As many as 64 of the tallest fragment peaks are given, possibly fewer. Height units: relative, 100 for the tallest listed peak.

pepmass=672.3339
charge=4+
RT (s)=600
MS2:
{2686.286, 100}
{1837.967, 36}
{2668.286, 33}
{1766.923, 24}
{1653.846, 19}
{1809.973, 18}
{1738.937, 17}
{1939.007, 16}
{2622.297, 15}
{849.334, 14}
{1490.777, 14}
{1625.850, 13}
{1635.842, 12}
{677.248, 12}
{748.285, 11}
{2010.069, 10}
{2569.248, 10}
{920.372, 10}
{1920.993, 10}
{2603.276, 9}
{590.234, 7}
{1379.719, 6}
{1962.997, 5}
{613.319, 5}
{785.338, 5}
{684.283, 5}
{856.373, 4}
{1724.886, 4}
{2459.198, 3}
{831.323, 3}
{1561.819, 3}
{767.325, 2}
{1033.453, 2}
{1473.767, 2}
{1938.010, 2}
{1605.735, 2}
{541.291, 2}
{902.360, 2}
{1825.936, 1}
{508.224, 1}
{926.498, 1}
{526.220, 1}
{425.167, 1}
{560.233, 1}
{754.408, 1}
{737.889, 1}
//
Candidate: (ac)-ASQKRPSQRHGSKYLATASTM(ox)DHA - very likely
Calculated mass: 2685.3041 Da | Source protein: Myelin basic protein (Mbp, P02688) | Protein positions: 2-25
Fragment ions:
- 425.17: y8^2+
- 508.22: y10-H2O^2+
- 526.22: y5-CH4SO
- 541.29: b9^2+
- 677.25: y6
- 684.28: y7-CH4SO
- 748.29: y7
- 785.34: y8-CH4SO
- 831.32: y8-H2O
- 849.33: y8
- 856.37: y9-CH4SO
- 902.36: y9-H2O
- 920.37: y9
- 1033.45: y10
- 1473.77: b13-NH3
- 1490.78: b13
- 1605.74: y15
- 1625.85: a14
- 1635.84: b14-H2O
- 1653.85: b14
- 1738.94: a15
- 1766.92: b15
- 1809.97: a16
- 1837.97: b16
- 1920.99: b17-H2O
- 1939.01: b17
- 2010.07: b18
- 2686.29: p

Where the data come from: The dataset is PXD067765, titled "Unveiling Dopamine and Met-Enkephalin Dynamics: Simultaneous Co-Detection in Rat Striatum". The sample derives from Rattus norvegicus. Experimental condition: material: striatal slice releasate; extract: C18 microbead capture. The spectra come from peptides that were not subjected to protease digestion. MS/MS acquired on timsTOF Pro 2.